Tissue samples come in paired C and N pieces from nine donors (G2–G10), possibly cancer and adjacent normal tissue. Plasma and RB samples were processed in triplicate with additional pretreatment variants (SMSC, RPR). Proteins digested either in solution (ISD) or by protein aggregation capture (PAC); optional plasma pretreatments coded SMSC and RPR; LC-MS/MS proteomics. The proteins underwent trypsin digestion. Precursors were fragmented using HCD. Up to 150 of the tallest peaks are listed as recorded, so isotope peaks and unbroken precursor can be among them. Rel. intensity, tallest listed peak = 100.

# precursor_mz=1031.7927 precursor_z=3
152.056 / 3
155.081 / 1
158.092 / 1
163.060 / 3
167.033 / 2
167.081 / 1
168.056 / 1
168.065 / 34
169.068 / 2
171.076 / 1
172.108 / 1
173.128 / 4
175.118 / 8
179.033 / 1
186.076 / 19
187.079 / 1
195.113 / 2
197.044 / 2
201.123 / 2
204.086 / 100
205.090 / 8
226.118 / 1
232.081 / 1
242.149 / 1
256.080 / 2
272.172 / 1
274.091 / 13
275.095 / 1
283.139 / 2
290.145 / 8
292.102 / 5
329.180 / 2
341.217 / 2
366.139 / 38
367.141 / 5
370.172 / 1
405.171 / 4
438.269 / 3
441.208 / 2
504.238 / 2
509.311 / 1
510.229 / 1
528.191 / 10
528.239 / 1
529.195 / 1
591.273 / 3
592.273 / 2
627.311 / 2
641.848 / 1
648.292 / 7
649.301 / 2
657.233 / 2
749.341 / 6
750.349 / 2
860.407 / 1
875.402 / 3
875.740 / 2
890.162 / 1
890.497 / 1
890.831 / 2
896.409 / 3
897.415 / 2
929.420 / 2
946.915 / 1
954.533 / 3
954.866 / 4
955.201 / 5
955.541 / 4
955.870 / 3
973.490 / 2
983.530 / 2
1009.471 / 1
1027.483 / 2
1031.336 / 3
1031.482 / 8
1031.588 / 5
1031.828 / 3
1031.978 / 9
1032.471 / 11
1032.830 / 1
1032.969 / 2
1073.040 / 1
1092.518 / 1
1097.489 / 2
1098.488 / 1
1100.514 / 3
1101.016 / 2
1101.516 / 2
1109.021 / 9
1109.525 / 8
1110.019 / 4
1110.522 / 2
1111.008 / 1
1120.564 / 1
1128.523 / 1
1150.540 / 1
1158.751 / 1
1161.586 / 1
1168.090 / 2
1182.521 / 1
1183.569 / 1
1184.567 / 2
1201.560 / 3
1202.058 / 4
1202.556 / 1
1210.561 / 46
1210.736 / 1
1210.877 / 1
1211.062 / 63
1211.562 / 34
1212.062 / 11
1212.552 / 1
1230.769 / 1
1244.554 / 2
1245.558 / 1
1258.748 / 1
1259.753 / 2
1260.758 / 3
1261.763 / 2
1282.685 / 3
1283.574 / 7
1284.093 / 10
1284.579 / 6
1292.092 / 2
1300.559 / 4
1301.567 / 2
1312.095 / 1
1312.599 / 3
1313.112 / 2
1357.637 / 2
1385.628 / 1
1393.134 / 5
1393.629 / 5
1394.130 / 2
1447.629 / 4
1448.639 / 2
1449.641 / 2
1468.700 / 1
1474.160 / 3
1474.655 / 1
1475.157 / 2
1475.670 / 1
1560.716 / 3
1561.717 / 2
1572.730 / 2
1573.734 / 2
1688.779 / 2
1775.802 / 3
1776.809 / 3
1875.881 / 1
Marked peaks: 175.118 y1, 290.145 y2, 405.171 y3, 504.238 y4, 591.273 y5, 648.292 y6, 749.341 y7, 896.409 y8, 1097.489 y10, 1244.554 y11, 1357.637 y12, 1572.730 y14, 201.123 b2, 860.407 b10, 973.490 b11, 1120.564 b12, 1468.700 b15, 158.092 y1-NH3, 441.208 b6-H2O, 528.239 b7-H2O, 627.311 b8-H2O, 173.128 a2, 168.065 HexNAc-2H2O, 186.076 HexNAc-H2O, 204.086 HexNAc, 366.139 HexHexNAc, 528.191 Hex2HexNAc, 1109.021 Y0^2, 1210.561 Y1^2, 1283.574 Y1+Fuc^2, 1312.095 Y2^2, 1393.134 Y3^2, 1474.160 Y4^2, 242.149 internal QL, 329.180 internal SQL, 169.068 HexNAc-2H2O M+1, 187.079 HexNAc-H2O M+1, 205.090 HexNAc M+1, 367.141 HexHexNAc M+1, 529.195 Hex2HexNAc M+1, 592.273 y5 M+1, 649.301 y6 M+1, 750.349 y7 M+1, 897.415 y8 M+1, 1098.488 y10 M+1, 1109.525 Y0^2 M+1, 1110.019 Y0^2 M+2, 1110.522 Y0^2 M+3, 1211.062 Y1^2 M+1, 1211.562 Y1^2 M+2, 1212.062 Y1^2 M+3, 1245.558 y11 M+1, 1312.599 Y2^2 M+1, 1393.629 Y3^2 M+1, 1394.130 Y3^2 M+2, 1474.655 Y4^2 M+1, 1475.157 Y4^2 M+2, 1475.670 Y4^2 M+3, 1573.734 y14 M+1
Top candidate: SLGSGGSVSQLFSNFTGSVDDR carrying about 876 Da of N-glycan of unsettled composition - probable
Measured neutral mass: 3092.356 Da